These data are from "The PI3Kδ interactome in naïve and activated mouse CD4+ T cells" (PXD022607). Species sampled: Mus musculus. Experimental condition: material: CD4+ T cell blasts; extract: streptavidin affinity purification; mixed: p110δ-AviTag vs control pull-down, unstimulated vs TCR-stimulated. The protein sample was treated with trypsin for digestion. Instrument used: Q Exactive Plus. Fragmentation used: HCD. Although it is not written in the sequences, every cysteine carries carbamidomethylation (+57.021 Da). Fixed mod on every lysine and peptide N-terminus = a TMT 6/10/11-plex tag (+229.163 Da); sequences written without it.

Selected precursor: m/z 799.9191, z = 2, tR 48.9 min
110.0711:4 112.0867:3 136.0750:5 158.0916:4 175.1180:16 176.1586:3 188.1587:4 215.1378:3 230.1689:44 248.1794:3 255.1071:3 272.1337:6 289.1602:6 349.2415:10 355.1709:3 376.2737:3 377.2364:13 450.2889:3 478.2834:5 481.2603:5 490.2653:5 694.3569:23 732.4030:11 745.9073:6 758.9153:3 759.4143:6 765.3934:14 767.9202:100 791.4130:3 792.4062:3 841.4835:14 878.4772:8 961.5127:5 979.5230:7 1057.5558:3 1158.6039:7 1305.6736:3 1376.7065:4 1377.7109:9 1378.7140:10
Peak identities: 175.1180 = y1, 289.1602 = y2, 377.2364 = b1, 478.2834 = b2, 694.3569 = b4, 765.3934 = b5, 878.4772 = b6, 979.5230 = b7, 158.0916 = y1-17, 272.1337 = y2-17, 841.4835 = y8-64, 1057.5558 = y10-64, 1158.6039 = y11-64, 961.5127 = b7-18, 349.2415 = a1, 450.2889 = a2, 767.9202 = precursor-64^2+, 791.4130 = precursor-17^2+, 112.0867 = imm. R-17, 230.1689 = whole tag
Putative IDs:
* FTTDAITLAM[+15.9949]NR, probability 99%
PTMs: oxidation on M10
Molecular formula: C66[13C]4H116N17[15N]O22S
Precursor mass error: -6.3 ppm
Backbone bonds with an ion: 8 of 11
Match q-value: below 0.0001
Taxon: Mus musculus
Measured neutral mass: 1597.824 Da
Order taken from the database: T3-D4, L8-M10